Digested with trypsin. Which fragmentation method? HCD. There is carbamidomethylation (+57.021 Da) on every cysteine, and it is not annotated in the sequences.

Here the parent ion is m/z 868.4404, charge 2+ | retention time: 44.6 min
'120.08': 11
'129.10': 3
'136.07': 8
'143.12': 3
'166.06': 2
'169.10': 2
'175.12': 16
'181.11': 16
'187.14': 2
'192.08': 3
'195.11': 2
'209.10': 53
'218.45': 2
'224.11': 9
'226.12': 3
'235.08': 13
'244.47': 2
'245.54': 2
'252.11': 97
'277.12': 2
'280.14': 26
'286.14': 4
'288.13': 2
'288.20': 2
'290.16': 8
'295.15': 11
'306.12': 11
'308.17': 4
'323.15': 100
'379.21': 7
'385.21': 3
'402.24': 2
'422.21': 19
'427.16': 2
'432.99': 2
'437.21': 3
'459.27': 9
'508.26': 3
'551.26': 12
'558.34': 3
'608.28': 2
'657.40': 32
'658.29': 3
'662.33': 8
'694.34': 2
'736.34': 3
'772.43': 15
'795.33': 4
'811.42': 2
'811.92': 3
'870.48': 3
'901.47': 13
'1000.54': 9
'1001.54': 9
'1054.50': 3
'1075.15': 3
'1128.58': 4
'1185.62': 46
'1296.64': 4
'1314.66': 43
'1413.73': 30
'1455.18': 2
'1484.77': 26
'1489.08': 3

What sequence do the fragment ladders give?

The 2+ precursor at m/z 868.4404 corresponds to a neutral mass of 1734.866 Da.

y ladder as read from the C-terminus, with water plus a proton (19.018) as the base:
y1 175.12: +156.10 = R
y2 288.20: +113.08 = L/I
y3 402.24: +114.04 = N
y4 459.27: +57.03 = G
y5 558.34: +99.07 = V
y6 657.40: +99.06 = V
y7 772.43: +115.03 = D
y8 901.47: +129.04 = E
y9 1000.54: +99.07 = V
y11 1185.62: +185.08 = a gap consistent with A + N, or G + Q
y12 1314.66: +129.04 = E
y13 1413.73: +99.07 = V
y14 1484.77: +71.04 = A
How far from the last y ion to MH+? 251.10 = a gap consistent with H + N

b ladder, read from the N-terminal end, beginning with a proton (1.007):
b2 252.11: +251.10 = a gap consistent with H + N
b3 323.15: +71.04 = A
b4 422.21: +99.06 = V
b5 551.26: +129.05 = E
b6 608.28: +57.02 = G
b7 736.34: +128.06 = Q

What the steps support is [251.10 Da]AVEGQVEDVVGNLR; they leave the rest open. Any L could be I.

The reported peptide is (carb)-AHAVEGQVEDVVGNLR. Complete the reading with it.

251.10: (carb)-AH, 251.102 by calculation
The whole peptide comes to 1734.865 Da, against 1734.866 measured.

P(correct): 99%
Fragment ions:
323.15 b3
252.11 b2
209.10 internal HA
1185.62 y11
1314.66 y12
657.40 y6
1413.73 y13
1484.77 y14
422.21 b4
181.11 internal HA-CO
175.12 y1
772.43 y7
901.47 y8
551.26 b5
295.15 a3
1001.54 y9 13C
1000.54 y9
224.11 a2
459.27 y4
286.14 internal VEG
1296.64 y12-H2O
308.17 internal HAV
736.34 b7
811.92 y15 2+ 13C
558.34 y5
437.21 internal HAVE
288.20 y2
811.42 y15 2+
608.28 b6
402.24 y3